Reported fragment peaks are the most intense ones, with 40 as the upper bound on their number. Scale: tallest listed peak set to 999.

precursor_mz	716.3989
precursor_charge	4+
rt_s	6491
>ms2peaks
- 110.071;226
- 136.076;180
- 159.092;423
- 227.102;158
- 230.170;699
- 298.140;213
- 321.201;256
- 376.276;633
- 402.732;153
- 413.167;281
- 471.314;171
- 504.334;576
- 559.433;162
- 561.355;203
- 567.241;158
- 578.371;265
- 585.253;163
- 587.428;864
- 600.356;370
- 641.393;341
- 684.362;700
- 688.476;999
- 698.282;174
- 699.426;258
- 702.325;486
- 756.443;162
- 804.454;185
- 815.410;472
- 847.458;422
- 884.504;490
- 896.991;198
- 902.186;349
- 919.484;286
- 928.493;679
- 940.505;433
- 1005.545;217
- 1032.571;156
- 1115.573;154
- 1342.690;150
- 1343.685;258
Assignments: 376.276 y1; 578.371 y3; 847.458 y13^2; 896.991 y14^2; 940.505 y15^2; 471.314 b2; 600.356 b3; 699.426 b4; 756.443 b5; 884.504 b6; 1005.545 b17^2; 230.170 whole tag
Leading candidate: [TMT6plex]-LQEVGQVSVSLQRPSGDFQTTK[TMT6plex] 99%
Modifications: a TMT 6/10/11-plex tag on the N-terminus and a TMT 6/10/11-plex tag on K22 | Chemical formula: C119[13C]8H210N32[15N]2O40 | Source protein: Integrin subunit alpha V (ITGAV, A0ABI7YCS4) | Residues whose order the peaks leave open: L1-Q2, S10-D17, F18-Q19

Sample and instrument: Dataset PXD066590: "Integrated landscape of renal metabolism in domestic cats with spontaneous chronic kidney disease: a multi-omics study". Sample from Felis catus. Recorded for this sample: material: kidney medulla. The proteins were cleaved with trypsin. The instrument in this experiment was Orbitrap Fusion Lumos.